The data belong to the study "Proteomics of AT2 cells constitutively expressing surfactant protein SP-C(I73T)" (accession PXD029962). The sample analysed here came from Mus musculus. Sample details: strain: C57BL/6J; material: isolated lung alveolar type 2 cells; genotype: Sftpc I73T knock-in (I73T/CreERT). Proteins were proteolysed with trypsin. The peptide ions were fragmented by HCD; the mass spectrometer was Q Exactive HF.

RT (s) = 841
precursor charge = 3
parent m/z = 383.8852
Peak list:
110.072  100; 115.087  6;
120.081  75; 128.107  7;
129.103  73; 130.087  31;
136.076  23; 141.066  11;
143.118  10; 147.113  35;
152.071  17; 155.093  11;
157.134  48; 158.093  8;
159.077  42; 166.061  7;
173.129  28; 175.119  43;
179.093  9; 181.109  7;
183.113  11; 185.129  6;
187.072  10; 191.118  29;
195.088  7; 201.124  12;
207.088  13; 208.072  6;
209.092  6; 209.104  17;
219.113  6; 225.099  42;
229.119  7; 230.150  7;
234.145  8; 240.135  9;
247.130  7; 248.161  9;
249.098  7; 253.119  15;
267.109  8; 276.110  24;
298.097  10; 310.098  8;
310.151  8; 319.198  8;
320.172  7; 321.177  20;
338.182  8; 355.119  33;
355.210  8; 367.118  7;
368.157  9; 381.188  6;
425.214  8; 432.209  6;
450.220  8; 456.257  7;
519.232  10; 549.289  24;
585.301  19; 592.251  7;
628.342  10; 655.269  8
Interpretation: ALSLHTAHATK (firm, 99%)
Modifications: none
Theoretical neutral mass: 1148.6302 Da
Bond coverage: 6 of 10
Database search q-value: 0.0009
Protein match: ATP-dependent (S)-NAD(P)H-hydrate dehydratase (Naxd, Q9CZ42)
What each peak is:
147.113 y1
248.161 y2
319.198 y3
456.257 y4
628.342 y6
185.129 b2
129.103 y1-H2O
130.087 y1-NH3
230.150 y2-H2O
157.134 a2
310.151 int(HTA)
320.172 int(SLH-H2O)
338.182 int(SLH)
381.188 int(TAHA)
110.072 immonium H